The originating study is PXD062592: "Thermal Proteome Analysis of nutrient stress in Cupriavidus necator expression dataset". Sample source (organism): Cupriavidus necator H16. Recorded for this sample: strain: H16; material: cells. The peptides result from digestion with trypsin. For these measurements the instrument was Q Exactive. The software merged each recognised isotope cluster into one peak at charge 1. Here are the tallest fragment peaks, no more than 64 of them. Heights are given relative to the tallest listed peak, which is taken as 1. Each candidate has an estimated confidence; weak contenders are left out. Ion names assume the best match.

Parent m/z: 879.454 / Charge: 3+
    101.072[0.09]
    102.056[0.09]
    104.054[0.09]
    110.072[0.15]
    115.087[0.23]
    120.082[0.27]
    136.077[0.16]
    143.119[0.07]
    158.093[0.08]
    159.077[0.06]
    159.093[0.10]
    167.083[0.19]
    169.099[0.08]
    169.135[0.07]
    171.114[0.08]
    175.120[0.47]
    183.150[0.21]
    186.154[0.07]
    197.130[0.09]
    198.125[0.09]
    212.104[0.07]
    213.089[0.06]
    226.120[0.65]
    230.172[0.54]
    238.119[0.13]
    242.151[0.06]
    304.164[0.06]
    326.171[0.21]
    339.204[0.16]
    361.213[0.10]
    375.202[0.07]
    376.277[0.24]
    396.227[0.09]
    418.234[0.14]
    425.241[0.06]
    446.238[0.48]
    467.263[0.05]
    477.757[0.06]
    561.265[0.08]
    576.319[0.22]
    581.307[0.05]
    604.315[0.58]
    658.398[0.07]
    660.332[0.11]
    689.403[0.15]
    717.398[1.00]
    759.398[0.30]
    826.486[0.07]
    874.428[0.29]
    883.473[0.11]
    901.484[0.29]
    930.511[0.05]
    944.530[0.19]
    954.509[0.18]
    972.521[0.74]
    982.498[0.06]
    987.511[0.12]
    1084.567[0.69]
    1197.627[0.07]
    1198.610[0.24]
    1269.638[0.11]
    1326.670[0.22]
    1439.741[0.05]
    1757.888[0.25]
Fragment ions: Q immonium = 101.072; E immonium = 102.056; M immonium = 104.054; int LG-CO = 143.119; y1-NH3 = 158.093; int SA = 159.077; W immonium = 159.093; int AP = 169.099; int LG = 171.114; y1 = 175.120; int PQ-CO = 198.125; int NP = 212.104; int PQ = 226.120; tag ion = 230.172; int QL = 242.151; y2 = 304.164; int PLD = 326.171; int PQL = 339.204; b1 = 361.213; y3 = 375.202; int PQLG = 396.227; b2 = 418.234; int PLDV = 425.241; y4 = 446.238; int PQLGA = 467.263; y5 = 561.265; a3 = 576.319; int PQLGAN = 581.307; b3 = 604.315; y6 = 660.332; a4 = 689.403; b4 = 717.398; y7 = 759.398; y8 = 874.428; b6-H2O = 883.473; b6 = 901.484; a7 = 944.530; b7-H2O = 954.509; b7 = 972.521; y9 = 987.511; y10 = 1084.567; b9 = 1197.627; y11 = 1198.610; y12 = 1269.638; y13 = 1326.670; y14 = 1439.741
Proposed sequence: [+229.1629]-MGWLPSAPQLGANPLDVVDAAER
Match confidence: strong
Mods: a TMT 6/10/11-plex tag on the N-terminus; Elemental formula: C114[13C]4H187N30[15N]O35S; Intensity explained: 80%; Backbone bonds with an ion: 20 of 22; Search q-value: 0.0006; Species: Cupriavidus necator; Neutral mass: 2635.340 Da